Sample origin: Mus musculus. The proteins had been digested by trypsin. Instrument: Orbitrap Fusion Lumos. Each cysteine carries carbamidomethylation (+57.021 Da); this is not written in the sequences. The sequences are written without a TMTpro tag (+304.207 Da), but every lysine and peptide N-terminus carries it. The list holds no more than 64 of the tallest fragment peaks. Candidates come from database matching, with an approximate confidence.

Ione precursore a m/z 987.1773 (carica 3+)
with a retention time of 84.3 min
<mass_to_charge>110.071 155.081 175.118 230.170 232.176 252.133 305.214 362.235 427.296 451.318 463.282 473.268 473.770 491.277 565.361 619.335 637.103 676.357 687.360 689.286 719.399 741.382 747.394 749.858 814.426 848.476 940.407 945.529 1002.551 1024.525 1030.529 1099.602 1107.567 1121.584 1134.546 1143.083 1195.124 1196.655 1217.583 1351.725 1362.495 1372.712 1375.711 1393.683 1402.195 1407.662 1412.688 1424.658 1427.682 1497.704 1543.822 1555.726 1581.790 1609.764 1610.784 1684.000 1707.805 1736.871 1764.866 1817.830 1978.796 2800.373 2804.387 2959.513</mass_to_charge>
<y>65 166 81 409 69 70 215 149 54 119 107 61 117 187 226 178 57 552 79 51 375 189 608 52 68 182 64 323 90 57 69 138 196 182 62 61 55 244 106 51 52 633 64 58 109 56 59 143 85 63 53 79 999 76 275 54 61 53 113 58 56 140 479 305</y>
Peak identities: nothing assigned
Suggested sequence: unassigned